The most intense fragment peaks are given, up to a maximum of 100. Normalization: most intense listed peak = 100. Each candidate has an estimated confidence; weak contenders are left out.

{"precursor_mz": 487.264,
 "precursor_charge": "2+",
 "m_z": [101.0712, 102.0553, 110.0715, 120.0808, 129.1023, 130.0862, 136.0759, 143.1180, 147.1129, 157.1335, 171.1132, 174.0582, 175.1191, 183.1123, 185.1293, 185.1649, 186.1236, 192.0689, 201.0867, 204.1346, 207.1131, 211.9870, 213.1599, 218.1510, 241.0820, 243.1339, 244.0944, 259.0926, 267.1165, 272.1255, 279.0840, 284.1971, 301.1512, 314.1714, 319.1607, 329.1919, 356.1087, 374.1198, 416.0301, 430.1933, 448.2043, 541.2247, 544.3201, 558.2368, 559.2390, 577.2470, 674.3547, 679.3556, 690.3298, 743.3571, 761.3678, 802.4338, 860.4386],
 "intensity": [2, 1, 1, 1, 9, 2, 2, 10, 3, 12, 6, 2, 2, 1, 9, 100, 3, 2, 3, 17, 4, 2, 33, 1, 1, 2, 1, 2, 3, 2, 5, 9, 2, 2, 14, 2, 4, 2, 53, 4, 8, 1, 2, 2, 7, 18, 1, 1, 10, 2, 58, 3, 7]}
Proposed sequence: LVAIEEDGK
Match confidence: confident
Formula: C42H72N10O16; Calculated mass: 972.5128 Da; Intensity explained: 78%; Cleavages seen: 8 of 8; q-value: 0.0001; Organism: Bacillus subtilis
Fragment ions:
immonium E 102.0553
y1-H2O+ 129.1023
y1-NH3+ 130.0862
int VA-CO 143.1180
y1+ 147.1129
int AI-CO 157.1335
int VA 171.1132
int AI 185.1293
a2+ 185.1649
y2-H2O+ 186.1236
y2+ 204.1346
b2+ 213.1599
int EE-H2O 241.0820
int IE 243.1339
int EE 259.0926
b3+ 284.1971
y3-H2O+ 301.1512
int AIE 314.1714
y3+ 319.1607
int EED-H2O 356.1087
int EED 374.1198
y4-H2O+ 430.1933
y4+ 448.2043
y5-H2O+ 559.2390
y5+ 577.2470
y6+ 690.3298
y7-H2O+ 743.3571
y7+ 761.3678
y8+ 860.4386

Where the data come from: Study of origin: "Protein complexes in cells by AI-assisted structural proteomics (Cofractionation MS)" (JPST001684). The sample derives from Bacillus subtilis subsp. subtilis str. 168. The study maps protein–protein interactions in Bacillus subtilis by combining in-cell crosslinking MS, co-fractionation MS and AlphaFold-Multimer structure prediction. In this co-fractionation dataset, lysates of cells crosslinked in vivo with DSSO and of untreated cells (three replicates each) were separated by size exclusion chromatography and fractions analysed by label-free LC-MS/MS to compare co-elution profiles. Sample conditions: strain: 168. enzyme=trypsin. Mass spectrometer used: Q Exactive.